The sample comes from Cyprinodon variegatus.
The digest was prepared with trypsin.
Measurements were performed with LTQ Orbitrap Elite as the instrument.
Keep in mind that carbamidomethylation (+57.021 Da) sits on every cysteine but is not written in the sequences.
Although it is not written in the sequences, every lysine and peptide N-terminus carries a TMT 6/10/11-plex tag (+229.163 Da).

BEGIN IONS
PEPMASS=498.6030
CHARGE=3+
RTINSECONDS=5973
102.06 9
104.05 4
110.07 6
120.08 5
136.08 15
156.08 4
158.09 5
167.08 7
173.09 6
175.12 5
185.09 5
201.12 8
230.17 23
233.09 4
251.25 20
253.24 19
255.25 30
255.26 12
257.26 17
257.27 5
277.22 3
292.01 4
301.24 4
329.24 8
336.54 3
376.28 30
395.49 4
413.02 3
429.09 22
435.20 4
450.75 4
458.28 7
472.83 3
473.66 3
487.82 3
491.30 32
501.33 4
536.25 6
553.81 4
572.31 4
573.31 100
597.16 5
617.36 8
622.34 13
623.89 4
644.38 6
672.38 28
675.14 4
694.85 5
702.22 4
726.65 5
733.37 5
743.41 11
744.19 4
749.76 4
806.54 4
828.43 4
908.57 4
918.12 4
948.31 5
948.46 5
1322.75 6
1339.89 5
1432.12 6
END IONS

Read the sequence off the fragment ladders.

Charge 3+ and m/z 498.6030 put the neutral mass of the precursor at 1492.787 Da.

From a start of water plus a proton (19.018), the y ions read from the C-terminal end:
y1 376.28: +357.26 = K(+229.16)
y2 491.30: +115.02 = D
y3 622.34: +131.04 = M
Beyond the last y ion, up to the whole peptide (MH+): 871.45 = an unresolved gap

b ions read from the N-terminal end; the starting point is a proton (1.007):
b1 329.24: +328.23 = V with the terminal +229.16
b2 458.28: +129.04 = E
b3 573.31: +115.03 = D
b4 672.38: +99.07 = V
b5 743.41: +71.03 = A

Across the two ladders, b 743.41 to the complement of y 622.34: 129.05 = E

The sequence assigned to this spectrum is VEDVAEMDK, and its computed mass is 1492.785 Da.

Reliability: high, 99%
Matched peaks: imm. E = 102.06; imm. M = 104.05; intact tag = 230.17; a1+ = 301.24; b1+ = 329.24; y1+ = 376.28; b2+ = 458.28; y2+ = 491.30; b3+ = 573.31; y3+ = 622.34; a4+ = 644.38; b4+ = 672.38; y4-H2O+ = 733.37; b5+ = 743.41